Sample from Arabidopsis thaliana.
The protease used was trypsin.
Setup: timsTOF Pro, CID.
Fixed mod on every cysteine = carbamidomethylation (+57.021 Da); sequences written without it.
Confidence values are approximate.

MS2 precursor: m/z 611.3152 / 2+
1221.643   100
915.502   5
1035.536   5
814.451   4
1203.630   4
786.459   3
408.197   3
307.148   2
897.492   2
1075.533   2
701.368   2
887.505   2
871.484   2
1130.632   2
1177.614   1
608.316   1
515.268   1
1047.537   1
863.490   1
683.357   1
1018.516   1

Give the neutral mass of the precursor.
The m/z less the proton mass (1.00728), all multiplied by 2, is 1220.616 Da.

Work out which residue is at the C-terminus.
Lysine (K).

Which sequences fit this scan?
SVGDRVSITCK - secure, 99%

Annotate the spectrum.
1221.64 → prec
915.50 → b_9
1035.54 → y_9
814.45 → b_8
786.46 → a_8
408.20 → y_3
307.15 → y_2
897.49 → b_9-18
1075.53 → b_10
701.37 → b_7
887.51 → a_9
608.32 → y_5
515.27 → b_5
1047.54 → a_10
863.49 → y_7
683.36 → b_7-18
1018.52 → y_9-17